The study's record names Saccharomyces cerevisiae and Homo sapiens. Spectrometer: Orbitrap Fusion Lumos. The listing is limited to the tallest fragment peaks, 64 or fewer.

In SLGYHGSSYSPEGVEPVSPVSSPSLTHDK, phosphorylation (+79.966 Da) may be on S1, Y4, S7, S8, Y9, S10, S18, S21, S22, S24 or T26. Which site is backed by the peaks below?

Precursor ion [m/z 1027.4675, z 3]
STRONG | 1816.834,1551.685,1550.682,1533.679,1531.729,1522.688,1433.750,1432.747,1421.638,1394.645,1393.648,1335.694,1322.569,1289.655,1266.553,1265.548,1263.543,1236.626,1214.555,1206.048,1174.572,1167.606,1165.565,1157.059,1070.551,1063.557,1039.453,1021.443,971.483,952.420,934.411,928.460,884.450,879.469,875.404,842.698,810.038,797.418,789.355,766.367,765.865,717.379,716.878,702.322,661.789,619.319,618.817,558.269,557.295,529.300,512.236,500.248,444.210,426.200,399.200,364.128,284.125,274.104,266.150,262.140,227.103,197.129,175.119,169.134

The site is S18, and the peptide is written SLGYHGSSYSPEGVEPVS[+79.9663]PVSSPSLTHDK. ion(s): y9 at 971.483, y10 at 1070.551 and y11 at 1167.606 | fits: S18 | does not fit: S21. y8 at 884.450, y9 at 971.483 and y11 at 1167.606 can be matched with the modification on S18, but not with it on S22. Looking at y7 at 797.418, y9 at 971.483 and y11 at 1167.606, the match is with S18, not with S24.

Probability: 99%
Peak annotations: internal-PV-CO (169.134), internal-PV (197.129), internal-PE (227.103), y2 (262.140), internal-PEG (284.125), internal-PVS[+79.9663] (364.128), y3 (399.200), y4 (500.248), internal-PEGVE (512.236), b5 (558.269), y12-H3PO4++ (618.817), y12-H3PO4++ isotope (619.319), b13++ (661.789), b7 (702.322), y14-H3PO4++ (716.878), y14++ (765.865), y14++ isotope (766.367), b8 (789.355), y7 (797.418), y8 (884.450), b9-H2O (934.411), b9 (952.420), y9 (971.483), b10 (1039.453), y10 (1070.551), y11 (1167.606), y12-H3PO4 (1236.626), b12 (1265.548), b12 isotope (1266.553), b13 (1322.569), y13-H3PO4 (1335.694), a14 (1393.648), a14 isotope (1394.645), b14 (1421.638), y14-H3PO4 (1432.747), y14-H3PO4 isotope (1433.750), a15 (1522.688), b15 (1550.682), b15 isotope (1551.685)